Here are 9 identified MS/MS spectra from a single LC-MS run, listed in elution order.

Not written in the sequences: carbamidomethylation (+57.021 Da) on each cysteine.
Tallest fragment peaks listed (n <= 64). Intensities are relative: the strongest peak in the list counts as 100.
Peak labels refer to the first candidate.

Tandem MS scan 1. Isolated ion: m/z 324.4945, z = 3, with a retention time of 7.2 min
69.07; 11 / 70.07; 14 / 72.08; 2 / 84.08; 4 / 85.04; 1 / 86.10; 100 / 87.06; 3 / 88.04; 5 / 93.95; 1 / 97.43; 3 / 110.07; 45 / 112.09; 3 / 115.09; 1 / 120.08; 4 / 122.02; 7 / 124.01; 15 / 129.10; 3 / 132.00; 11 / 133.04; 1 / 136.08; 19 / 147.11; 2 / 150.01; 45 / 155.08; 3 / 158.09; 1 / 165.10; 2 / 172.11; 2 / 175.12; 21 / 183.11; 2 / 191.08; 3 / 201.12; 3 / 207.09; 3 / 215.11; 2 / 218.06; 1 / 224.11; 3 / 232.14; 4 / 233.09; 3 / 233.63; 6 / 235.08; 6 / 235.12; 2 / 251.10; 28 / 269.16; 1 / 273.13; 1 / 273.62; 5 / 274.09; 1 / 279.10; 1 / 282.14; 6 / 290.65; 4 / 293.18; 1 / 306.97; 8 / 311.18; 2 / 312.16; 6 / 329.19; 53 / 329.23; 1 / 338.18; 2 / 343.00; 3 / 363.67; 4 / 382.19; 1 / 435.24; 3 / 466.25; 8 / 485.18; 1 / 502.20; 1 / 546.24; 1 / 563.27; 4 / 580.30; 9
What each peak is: 175.12 -> y1 | 232.14 -> y2 | 329.19 -> y3 | 165.10 -> y3++ | 466.25 -> y4 | 233.63 -> y4++ | 580.30 -> y5 | 290.65 -> y5++ | 158.09 -> y1-NH3 | 215.11 -> y2-NH3 | 311.18 -> y3-H2O | 312.16 -> y3-NH3 | 563.27 -> y5-NH3 | 282.14 -> y5-NH3++ | 363.67 -> y6-NH3++ | 201.12 -> a2 | 155.08 -> int PG | 235.12 -> int HP | 251.10 -> int DY-CO | 279.10 -> int DY | 70.07 -> immonium P | 86.10 -> immonium L/I | 87.06 -> immonium N | 88.04 -> immonium D | 110.07 -> immonium H | 112.09 -> immonium R-NH3 | 136.08 -> immonium Y
Rank 1: IDYNHPGR
ID confidence: 0.99
Bonds covered: 5 of 7 | Observed mass: 970.462 Da

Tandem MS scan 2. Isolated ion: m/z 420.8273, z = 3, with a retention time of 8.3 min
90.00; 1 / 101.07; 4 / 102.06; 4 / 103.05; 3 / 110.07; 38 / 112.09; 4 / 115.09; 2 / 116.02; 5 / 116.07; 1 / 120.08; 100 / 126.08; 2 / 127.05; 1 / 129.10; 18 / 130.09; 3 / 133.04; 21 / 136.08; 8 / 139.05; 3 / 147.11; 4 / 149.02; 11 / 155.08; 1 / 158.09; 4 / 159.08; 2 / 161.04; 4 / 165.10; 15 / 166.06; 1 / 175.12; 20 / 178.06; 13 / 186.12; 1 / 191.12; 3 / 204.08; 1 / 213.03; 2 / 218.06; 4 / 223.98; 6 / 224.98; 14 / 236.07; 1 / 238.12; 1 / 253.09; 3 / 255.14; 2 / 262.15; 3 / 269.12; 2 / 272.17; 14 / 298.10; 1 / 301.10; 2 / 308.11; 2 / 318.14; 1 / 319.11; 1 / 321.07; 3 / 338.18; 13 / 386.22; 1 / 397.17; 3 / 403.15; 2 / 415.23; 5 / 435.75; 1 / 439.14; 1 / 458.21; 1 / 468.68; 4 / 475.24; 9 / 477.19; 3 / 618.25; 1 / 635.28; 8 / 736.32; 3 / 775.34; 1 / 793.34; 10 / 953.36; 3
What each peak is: 175.12 -> y1 | 338.18 -> y2 | 475.24 -> y3 | 238.12 -> y3++ | 635.28 -> y4 | 318.14 -> y4++ | 736.32 -> y5 | 793.34 -> y6 | 397.17 -> y6++ | 953.36 -> y7 | 477.19 -> y7++ | 308.11 -> b2 | 158.09 -> y1-NH3 | 458.21 -> y3-NH3 | 618.25 -> y4-NH3 | 775.34 -> y6-H2O | 468.68 -> y7-NH3++ | 159.08 -> int GT | 218.06 -> int CG | 298.10 -> int CH | 301.10 -> int CGT-H2O | 319.11 -> int CGT | 321.07 -> int CC | 110.07 -> immonium H | 112.09 -> immonium R-NH3 | 120.08 -> immonium F | 133.04 -> immonium C(cam) | 136.08 -> immonium Y
Rank 1: FCCGTCHYR
ID confidence: 0.99
Bonds covered: 7 of 8 | Observed mass: 1259.460 Da

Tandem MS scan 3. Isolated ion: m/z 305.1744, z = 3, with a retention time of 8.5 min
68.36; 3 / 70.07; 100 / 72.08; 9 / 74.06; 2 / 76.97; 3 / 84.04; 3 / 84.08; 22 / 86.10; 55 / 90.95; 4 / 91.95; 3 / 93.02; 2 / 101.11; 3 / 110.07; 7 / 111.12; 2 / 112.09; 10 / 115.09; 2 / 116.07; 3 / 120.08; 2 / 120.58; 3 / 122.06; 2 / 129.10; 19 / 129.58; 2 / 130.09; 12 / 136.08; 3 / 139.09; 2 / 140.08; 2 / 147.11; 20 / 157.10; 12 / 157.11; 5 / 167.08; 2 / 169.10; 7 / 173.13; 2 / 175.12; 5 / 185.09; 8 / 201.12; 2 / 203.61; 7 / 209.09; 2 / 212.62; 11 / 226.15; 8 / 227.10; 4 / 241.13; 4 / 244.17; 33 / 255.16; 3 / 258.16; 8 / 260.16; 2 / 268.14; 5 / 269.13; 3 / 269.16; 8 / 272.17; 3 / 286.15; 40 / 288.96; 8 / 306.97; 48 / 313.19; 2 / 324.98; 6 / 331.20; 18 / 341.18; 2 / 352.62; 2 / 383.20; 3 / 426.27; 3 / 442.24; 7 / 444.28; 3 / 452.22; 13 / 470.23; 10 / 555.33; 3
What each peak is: 147.11 -> y1 | 74.06 -> y1++ | 244.17 -> y2 | 331.20 -> y3 | 444.28 -> y4 | 286.15 -> b2 | 383.20 -> b3 | 470.23 -> b4 | 129.10 -> y1-H2O | 130.09 -> y1-NH3 | 226.15 -> y2-H2O | 313.19 -> y3-H2O | 157.10 -> y3-H2O++ | 426.27 -> y4-H2O | 268.14 -> b2-H2O | 269.13 -> b2-NH3 | 452.22 -> b4-H2O | 258.16 -> a2 | 442.24 -> a4 | 167.08 -> int PS-H2O | 173.13 -> int SL-CO | 185.09 -> int PS | 201.12 -> int SL | 209.09 -> int EP-H2O | 227.10 -> int EP | 70.07 -> immonium P | 84.04 -> immonium E-H2O | 84.08 -> immonium K-NH3 | 86.10 -> immonium L/I | 101.11 -> immonium K | 112.09 -> immonium R-NH3
Rank 1: REPSLSPK
ID confidence: 0.99
Bonds covered: 6 of 7 | Observed mass: 912.501 Da

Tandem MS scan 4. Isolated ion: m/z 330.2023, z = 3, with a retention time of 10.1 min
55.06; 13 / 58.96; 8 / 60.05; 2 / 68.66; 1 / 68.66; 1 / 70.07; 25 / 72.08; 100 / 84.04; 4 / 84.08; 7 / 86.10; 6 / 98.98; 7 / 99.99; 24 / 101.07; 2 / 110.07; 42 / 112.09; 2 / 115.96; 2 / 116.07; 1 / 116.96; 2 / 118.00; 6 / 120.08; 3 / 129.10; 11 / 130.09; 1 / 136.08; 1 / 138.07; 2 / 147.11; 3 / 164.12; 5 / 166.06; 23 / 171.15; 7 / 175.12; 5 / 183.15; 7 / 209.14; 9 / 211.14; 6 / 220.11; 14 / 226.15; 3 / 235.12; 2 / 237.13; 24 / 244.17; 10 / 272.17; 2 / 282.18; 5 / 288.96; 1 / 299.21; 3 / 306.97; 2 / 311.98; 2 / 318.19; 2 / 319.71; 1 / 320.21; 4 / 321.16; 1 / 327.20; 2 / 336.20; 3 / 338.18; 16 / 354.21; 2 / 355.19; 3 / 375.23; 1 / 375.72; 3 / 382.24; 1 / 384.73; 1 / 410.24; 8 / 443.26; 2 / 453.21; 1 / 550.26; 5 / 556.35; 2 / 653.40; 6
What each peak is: 147.11 -> y1 | 244.17 -> y2 | 443.26 -> y4 | 556.35 -> y5 | 653.40 -> y6 | 327.20 -> y6++ | 336.20 -> b3 | 129.10 -> y1-H2O | 130.09 -> y1-NH3 | 226.15 -> y2-H2O | 354.21 -> y3-H2O | 355.19 -> y3-NH3 | 318.19 -> b3-H2O | 171.15 -> a2 | 183.15 -> int PL-CO | 209.14 -> int VH-CO | 211.14 -> int PL | 235.12 -> int HP | 237.13 -> int VH | 282.18 -> int PLA | 410.24 -> int PLAQ | 70.07 -> immonium P | 72.08 -> immonium V | 84.04 -> immonium Q-NH3 | 84.08 -> immonium K-NH3 | 86.10 -> immonium L/I | 101.07 -> immonium Q | 110.07 -> immonium H
Rank 1: VVHPLAQPK
ID confidence: 0.95
Bonds covered: 5 of 8 | Observed mass: 987.585 Da

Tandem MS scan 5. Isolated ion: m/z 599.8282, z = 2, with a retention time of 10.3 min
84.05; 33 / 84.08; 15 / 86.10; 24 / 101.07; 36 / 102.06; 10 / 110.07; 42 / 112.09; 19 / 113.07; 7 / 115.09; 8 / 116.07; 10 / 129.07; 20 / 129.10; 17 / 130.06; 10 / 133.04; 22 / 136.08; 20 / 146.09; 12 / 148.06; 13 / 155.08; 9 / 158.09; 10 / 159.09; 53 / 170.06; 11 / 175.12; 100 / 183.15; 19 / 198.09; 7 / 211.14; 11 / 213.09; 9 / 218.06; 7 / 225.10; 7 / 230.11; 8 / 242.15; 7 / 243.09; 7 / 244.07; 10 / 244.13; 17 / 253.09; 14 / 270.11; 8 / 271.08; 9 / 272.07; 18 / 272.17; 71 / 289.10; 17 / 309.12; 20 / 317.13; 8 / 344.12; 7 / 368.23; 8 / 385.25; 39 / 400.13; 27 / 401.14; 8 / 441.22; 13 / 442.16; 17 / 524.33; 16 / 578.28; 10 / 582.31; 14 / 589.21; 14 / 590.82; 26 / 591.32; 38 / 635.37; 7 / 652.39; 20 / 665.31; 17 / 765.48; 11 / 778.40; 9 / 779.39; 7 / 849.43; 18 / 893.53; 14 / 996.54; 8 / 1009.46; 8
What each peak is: 175.12 -> y1 | 385.25 -> y3 | 289.10 -> b2 | 158.09 -> y1-NH3 | 368.23 -> y3-NH3 | 524.33 -> y4-NH3 | 652.39 -> y5-NH3 | 765.48 -> y6-NH3 | 893.53 -> y7-NH3 | 271.08 -> b2-H2O | 272.07 -> b2-NH3 | 400.13 -> b3-NH3 | 101.07 -> a1 | 590.82 -> precursor-H2O++ | 591.32 -> precursor-NH3++ | 84.05 -> immonium Q-NH3 | 86.10 -> immonium L/I | 112.09 -> immonium R-NH3 | 133.04 -> immonium C(cam)
Rank 1: QCQLQRPLR
ID confidence: 0.85
Bonds covered: 3 of 8 | Observed mass: 1197.642 Da
Likely interfering peptide: WCALSHHER/2 at m/z 598.28, with 441.22 -> y3 | 578.28 -> y4 | 665.31 -> y5 | 778.40 -> y6 | 849.43 -> y7 | 1009.46 -> y8

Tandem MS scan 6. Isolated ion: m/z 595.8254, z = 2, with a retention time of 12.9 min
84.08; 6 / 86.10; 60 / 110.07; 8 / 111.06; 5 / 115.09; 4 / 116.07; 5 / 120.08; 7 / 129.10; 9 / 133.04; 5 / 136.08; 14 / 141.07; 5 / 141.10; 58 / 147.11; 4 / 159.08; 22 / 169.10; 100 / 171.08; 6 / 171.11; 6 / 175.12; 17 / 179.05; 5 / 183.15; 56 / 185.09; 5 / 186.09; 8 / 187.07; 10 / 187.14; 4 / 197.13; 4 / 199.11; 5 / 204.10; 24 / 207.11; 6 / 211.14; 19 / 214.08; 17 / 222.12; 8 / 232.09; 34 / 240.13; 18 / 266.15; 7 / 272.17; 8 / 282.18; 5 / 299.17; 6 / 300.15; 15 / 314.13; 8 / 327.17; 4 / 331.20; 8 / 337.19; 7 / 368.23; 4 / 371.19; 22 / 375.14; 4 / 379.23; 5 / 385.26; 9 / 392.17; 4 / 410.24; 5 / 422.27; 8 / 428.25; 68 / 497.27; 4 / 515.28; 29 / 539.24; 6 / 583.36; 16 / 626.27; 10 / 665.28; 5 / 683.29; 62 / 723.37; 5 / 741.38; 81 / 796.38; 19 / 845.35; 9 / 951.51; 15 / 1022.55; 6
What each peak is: 147.11 -> y1 | 331.20 -> y3 | 428.25 -> y4 | 515.28 -> y5 | 741.38 -> y7 | 371.19 -> y7++ | 951.51 -> y9 | 1022.55 -> y10 | 169.10 -> b2 | 240.13 -> b3 | 337.19 -> b4 | 129.10 -> y1-H2O | 410.24 -> y4-H2O | 497.27 -> y5-H2O | 723.37 -> y7-H2O | 222.12 -> b3-H2O | 141.10 -> a2 | 183.15 -> int PI-CO | 185.09 -> int SP | 211.14 -> int PI | 266.15 -> int PAP | 282.18 -> int API | 314.13 -> int PES | 379.23 -> int PAPI | 84.08 -> immonium K-NH3 | 86.10 -> immonium L/I
Rank 1: APAPIPESPPSK
ID confidence: 0.99
Bonds covered: 8 of 11 | Observed mass: 1189.636 Da

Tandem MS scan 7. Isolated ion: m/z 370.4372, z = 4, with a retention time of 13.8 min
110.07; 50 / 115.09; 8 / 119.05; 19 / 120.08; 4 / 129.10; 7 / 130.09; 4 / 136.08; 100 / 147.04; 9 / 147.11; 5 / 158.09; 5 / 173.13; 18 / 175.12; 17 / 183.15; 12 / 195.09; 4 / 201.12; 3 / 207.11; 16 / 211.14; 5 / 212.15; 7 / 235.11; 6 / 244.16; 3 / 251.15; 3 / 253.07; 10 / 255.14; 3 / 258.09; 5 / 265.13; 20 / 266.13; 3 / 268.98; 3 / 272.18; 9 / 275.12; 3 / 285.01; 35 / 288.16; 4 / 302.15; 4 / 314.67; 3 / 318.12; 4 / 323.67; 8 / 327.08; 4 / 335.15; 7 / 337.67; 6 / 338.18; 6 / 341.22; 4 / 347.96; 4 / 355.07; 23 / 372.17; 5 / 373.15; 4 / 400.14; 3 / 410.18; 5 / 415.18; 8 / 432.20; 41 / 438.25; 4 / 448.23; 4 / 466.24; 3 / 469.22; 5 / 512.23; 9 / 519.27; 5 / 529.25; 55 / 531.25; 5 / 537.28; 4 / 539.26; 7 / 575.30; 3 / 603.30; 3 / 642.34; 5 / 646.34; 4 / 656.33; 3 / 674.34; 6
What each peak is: 175.12 -> y1 | 335.15 -> y2 | 432.20 -> y3 | 529.25 -> y4 | 265.13 -> y4++ | 642.34 -> y5 | 235.11 -> b2 | 158.09 -> y1-NH3 | 318.12 -> y2-NH3 | 415.18 -> y3-NH3 | 512.23 -> y4-NH3 | 207.11 -> a2 | 173.13 -> int TV-CO | 183.15 -> int LP-CO | 195.09 -> int GH | 201.12 -> int TV | 211.14 -> int LP | 251.15 -> int HL | 258.09 -> int PC | 266.13 -> int AGH | 338.18 -> int HTV | 110.07 -> immonium H | 136.08 -> immonium Y
Rank 1: YAAGHTVHLPPCR
ID confidence: 0.99
Bonds covered: 6 of 12 | Observed mass: 1477.720 Da

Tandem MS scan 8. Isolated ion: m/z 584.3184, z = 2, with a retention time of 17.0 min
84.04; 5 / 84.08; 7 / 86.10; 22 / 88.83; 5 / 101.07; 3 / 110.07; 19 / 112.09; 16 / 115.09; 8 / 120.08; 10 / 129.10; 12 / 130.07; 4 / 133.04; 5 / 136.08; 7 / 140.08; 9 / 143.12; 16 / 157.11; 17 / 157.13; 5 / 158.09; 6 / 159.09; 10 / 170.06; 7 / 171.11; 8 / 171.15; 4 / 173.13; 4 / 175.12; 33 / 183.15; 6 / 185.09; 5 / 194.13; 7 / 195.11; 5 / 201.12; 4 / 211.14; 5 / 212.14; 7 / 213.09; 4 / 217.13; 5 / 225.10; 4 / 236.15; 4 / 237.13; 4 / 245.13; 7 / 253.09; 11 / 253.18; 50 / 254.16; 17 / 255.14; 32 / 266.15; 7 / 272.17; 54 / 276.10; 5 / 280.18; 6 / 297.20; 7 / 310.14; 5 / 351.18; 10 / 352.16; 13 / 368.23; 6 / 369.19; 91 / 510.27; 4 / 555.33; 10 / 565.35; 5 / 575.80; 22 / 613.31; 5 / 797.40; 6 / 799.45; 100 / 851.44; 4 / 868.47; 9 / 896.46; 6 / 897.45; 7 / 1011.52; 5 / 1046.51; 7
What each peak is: 175.12 -> y1 | 272.17 -> y2 | 555.33 -> y5 | 799.45 -> y7 | 1011.52 -> y9 | 254.16 -> b2 | 369.19 -> b3 | 613.31 -> b5 | 797.40 -> b7 | 896.46 -> b8 | 157.11 -> y1-H2O | 158.09 -> y1-NH3 | 255.14 -> y2-NH3 | 897.45 -> y8-NH3 | 236.15 -> b2-H2O | 237.13 -> b2-NH3 | 351.18 -> b3-H2O | 352.16 -> b3-NH3 | 868.47 -> a8 | 575.80 -> precursor-NH3++ | 185.09 -> int PS | 213.09 -> int PD | 217.13 -> int PF-CO | 245.13 -> int PF | 310.14 -> int PDP | 112.09 -> immonium R-NH3 | 120.08 -> immonium F
Rank 1: RPDPFPSVPR
ID confidence: 0.99
Bonds covered: 7 of 9 | Observed mass: 1166.622 Da

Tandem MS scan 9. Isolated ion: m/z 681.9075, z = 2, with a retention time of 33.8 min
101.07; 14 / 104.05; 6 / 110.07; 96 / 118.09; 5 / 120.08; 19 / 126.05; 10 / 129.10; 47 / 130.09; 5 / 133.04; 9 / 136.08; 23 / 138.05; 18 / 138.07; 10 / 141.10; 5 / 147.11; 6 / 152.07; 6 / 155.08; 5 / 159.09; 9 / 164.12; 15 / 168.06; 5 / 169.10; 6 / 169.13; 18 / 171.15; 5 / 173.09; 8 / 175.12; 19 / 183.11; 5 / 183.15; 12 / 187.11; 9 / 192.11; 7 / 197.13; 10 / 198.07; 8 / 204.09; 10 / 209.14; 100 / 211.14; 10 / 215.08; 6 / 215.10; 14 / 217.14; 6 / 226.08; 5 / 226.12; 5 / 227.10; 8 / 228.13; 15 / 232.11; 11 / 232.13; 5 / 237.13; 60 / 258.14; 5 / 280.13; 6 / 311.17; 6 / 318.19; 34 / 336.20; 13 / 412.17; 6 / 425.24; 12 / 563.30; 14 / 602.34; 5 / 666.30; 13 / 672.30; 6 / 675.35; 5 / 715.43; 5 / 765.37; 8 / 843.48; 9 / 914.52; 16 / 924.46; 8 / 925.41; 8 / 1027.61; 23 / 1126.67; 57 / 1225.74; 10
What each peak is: 175.12 -> y1 | 602.34 -> y5 | 715.43 -> y6 | 843.48 -> y7 | 914.52 -> y8 | 1027.61 -> y9 | 1126.67 -> y10 | 1225.74 -> y11 | 237.13 -> b2 | 336.20 -> b3 | 318.19 -> b3-H2O | 209.14 -> a2 | 101.07 -> immonium Q | 110.07 -> immonium H | 159.09 -> immonium W
Rank 1: HVVLAQLWAGLR
ID confidence: 0.99
Bonds covered: 8 of 11 | Observed mass: 1361.800 Da

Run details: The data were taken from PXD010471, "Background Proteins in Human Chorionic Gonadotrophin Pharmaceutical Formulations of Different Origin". Organism(s): Homo sapiens. Digest: trypsin. Precursors were fragmented using HCD; instrument: Q Exactive.